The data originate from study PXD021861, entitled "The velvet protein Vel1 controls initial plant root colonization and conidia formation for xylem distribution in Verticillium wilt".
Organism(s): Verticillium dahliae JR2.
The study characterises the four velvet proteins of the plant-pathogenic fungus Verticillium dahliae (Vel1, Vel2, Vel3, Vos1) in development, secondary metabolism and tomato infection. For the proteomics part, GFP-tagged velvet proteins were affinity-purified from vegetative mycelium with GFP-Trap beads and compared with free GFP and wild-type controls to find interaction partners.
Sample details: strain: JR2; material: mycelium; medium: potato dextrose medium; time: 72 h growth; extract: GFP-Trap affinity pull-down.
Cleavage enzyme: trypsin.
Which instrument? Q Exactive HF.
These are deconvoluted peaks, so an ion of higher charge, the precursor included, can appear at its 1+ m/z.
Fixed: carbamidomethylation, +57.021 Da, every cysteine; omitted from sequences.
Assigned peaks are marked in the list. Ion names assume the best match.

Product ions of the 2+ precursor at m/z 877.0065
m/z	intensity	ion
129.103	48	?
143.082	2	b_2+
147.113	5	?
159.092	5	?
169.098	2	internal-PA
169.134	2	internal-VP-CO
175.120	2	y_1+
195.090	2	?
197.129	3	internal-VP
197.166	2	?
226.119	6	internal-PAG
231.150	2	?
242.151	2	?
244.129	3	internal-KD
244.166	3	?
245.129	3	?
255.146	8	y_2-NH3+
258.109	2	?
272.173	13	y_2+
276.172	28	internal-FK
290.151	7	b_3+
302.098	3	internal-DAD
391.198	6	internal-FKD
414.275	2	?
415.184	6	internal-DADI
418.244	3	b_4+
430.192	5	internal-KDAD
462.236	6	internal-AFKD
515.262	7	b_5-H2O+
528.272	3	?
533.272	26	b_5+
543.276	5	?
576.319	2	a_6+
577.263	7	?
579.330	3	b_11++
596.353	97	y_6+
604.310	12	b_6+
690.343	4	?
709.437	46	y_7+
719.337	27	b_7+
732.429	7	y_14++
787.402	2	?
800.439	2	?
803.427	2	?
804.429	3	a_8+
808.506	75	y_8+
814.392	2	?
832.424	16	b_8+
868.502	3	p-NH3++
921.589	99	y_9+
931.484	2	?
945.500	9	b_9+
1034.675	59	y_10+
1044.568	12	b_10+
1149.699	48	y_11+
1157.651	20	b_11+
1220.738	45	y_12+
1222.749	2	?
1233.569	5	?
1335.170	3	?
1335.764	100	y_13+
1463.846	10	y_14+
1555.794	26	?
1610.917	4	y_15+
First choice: AAFKDADIIVIPAGVPR
Match confidence: 0.99
Mods: none | Formula: C81H133N21O22 | Precursor error: +2.9 ppm | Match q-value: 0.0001